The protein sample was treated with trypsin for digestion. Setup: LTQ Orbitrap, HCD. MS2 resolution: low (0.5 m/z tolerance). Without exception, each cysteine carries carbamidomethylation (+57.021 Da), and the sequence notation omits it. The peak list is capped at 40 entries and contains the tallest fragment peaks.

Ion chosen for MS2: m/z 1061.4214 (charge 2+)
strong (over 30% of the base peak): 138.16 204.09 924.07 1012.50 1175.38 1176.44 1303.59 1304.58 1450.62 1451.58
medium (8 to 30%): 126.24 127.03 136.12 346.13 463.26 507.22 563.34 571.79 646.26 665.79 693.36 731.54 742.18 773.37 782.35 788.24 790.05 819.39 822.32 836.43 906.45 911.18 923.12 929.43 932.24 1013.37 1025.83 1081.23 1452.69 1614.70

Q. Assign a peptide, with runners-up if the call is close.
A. ETDYYFQYTECDSTGSR 99%

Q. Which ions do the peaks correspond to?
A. 1175.38: y10; 1012.50: y9; 1450.62: y12; 1303.59: y11; 1304.58: y11 isotope; 1176.44: y10 isotope; 782.35: y7; 507.22: y5; 346.13: b3; 1013.37: y9 isotope; 929.43: b7-18; 819.39: b6; 136.12: imm. Y

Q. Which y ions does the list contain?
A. y5, y7, y9, y10, y11 and y12.